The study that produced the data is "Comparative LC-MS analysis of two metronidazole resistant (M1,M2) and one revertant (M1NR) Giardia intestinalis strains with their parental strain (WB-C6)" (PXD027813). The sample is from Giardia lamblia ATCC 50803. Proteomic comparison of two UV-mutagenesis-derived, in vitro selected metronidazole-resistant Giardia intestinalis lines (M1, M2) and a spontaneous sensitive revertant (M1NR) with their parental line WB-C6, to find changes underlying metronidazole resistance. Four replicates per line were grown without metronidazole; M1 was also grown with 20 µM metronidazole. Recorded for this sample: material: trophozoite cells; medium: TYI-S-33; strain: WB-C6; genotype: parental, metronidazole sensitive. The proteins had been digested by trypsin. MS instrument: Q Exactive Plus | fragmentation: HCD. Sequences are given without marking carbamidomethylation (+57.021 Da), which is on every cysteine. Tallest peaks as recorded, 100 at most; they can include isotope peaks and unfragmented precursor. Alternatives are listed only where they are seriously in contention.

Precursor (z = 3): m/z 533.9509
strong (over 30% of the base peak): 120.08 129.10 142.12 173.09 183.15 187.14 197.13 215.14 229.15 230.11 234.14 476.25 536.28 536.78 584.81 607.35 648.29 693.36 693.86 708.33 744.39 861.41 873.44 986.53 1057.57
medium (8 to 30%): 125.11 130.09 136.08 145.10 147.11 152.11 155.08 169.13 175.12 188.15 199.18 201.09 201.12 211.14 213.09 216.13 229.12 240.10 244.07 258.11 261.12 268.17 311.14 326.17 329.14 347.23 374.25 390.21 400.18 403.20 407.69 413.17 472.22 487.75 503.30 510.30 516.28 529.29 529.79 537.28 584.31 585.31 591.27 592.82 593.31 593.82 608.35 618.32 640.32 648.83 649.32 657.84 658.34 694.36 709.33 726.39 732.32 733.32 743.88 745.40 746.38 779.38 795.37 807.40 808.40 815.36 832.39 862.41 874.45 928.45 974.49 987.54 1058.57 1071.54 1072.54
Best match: LTAEQALEHPYLSK - 99%
Modifications: none | Formula: C72H114N18O23 | Monoisotopic mass: 1598.8304 Da | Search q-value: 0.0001 | Organism: Giardia intestinalis | Measured neutral mass: 1598.831 Da | Residues whose order the peaks leave open: none
Assignments:
ion	m/z
y1 +K	147.11
y2 +S	234.14
y3 +L	347.23
y4 +Y	510.30
y5 +P	607.35
y6 +H	744.39
y7 +E	873.44
y8 +L	986.53
y9 +A	1057.57
y9++	529.29
y10++ +Q	593.31
y11++ +E	657.84
y12++ +A	693.36
y13++ +T	743.88
b2 +LT	215.14
y1-H2O	129.10
y1-NH3	130.09
y2-H2O	216.13
y6-H2O	726.39
y10-H2O++	584.31
y10-NH3++	584.81
y11-H2O++	648.83
y11-NH3++	649.32
b2-H2O	197.13
b3-H2O	268.17
a2	187.14
int AEQ-H2O	311.14
int AEQ	329.14
int AEQA	400.18
imm. Y	136.08
a2 isotope	188.15
y9++ isotope	529.79
y10-NH3++ isotope	585.31
y10++ isotope	593.82
y5 isotope	608.35
y11++ isotope	658.34
y12++ isotope	693.86
y12++ 2nd isotope	694.36
y6 isotope	745.40
y7 isotope	874.45
y8 isotope	987.54
y9 isotope	1058.57
Probable co-eluting peptide: VQDHLDVFGDSVDR/3 at m/z 534.59, with y1 175.12, y4 476.25, y5 591.27, y6 648.29, b6 708.33, y7 795.37, b7 807.40